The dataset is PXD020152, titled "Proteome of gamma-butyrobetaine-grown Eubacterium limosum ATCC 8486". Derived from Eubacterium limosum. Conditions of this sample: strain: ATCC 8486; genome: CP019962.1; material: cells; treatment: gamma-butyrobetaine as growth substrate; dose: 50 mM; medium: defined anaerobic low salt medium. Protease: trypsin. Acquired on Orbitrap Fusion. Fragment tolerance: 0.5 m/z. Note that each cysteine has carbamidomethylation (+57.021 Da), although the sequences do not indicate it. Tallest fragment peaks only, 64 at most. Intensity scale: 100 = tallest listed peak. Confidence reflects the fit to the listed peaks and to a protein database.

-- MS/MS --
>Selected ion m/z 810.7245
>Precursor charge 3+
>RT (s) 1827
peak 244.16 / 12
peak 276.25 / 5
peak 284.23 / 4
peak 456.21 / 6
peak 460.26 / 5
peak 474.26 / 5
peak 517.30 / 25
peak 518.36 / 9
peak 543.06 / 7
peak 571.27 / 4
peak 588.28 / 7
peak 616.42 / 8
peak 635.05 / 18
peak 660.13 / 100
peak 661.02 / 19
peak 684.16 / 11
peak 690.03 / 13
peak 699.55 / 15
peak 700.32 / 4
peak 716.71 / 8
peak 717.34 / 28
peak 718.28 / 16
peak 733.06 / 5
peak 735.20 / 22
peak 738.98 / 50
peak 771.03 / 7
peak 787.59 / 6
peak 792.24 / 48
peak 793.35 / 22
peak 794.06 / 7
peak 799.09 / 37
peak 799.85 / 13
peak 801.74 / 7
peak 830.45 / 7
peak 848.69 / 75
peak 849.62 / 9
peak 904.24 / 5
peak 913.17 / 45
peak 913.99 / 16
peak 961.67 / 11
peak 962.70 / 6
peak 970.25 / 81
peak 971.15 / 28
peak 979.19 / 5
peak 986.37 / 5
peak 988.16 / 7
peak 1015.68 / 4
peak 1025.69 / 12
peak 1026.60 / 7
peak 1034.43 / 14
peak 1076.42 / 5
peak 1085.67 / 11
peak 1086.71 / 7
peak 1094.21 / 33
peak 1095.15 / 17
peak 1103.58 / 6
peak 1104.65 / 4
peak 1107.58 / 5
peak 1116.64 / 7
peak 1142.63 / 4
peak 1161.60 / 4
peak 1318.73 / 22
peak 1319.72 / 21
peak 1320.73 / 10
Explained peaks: 244.16 y2 +PK; 456.21 y4 +PD; 635.05 y11(2+); 699.55 y12(2+) +E; 792.24 y14(2+) +NA; 848.69 y15(2+) +L; 913.17 y16(2+) +E; 970.25 y17(2+) +N; 1034.43 y18(2+) +Q; 690.03 y18(3+); 1107.58 y19(2+) +F; 738.98 y19(3+); 517.30 b9(2+); 988.16 b17(2+); 1094.21 b19(2+) +PD; 588.28 b5-H2O; 717.34 b6-H2O; 830.45 b7-H2O; 735.20 b6 or y13(2+)
Leading candidate: ESFQNELNAEAIHYNTLPDPK (confidence 0.99)
PTMs: none
Elemental formula: C107H160N28O37
Cleavages seen: 10 of 20
From protein: Sel1 repeat family protein (B2M23_07945, A0AAC9QTT3)
Protein's organism: Eubacterium limosum
Neutral mass: 2429.152 Da